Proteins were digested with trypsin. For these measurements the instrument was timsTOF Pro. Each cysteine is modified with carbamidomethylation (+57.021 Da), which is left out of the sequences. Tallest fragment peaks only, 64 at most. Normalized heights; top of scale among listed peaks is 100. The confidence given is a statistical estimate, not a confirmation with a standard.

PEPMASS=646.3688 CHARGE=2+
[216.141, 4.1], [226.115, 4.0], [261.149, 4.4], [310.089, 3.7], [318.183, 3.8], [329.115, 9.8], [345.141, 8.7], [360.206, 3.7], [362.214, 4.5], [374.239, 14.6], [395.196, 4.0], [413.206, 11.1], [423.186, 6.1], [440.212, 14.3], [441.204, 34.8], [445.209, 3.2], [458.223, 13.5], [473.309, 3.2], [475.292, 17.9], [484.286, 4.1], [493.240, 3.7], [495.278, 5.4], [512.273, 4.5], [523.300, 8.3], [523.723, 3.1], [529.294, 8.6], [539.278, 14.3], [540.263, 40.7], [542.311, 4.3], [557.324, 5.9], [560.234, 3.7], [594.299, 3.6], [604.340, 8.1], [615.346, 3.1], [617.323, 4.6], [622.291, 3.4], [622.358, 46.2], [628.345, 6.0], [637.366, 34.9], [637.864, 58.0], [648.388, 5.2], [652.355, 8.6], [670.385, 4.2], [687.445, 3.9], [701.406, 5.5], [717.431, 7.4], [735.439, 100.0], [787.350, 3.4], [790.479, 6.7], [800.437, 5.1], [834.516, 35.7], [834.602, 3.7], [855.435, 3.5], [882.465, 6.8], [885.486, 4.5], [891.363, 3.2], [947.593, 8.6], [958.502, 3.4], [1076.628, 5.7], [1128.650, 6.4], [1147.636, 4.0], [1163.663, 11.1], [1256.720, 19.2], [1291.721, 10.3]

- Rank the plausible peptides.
  QSELVLFTLNK
How sure: firm

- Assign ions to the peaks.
  735.439 y6, 637.864 precursor-NH3(2+), 622.358 y5, 540.263 b5-NH3, 834.516 y7, 637.366 precursor-H2O(2+), 441.204 b4-NH3, 475.292 y4, 374.239 y3, 539.278 b5-H2O, 440.212 b4-H2O, 458.223 b4, 1163.663 y10, 1291.721 precursor, 345.141 b3, 652.355 b6-H2O, 947.593 y8, 604.340 y5-H2O, 717.431 y6-H2O, 1076.628 y9, 670.385 b6, 473.309 int. LVLF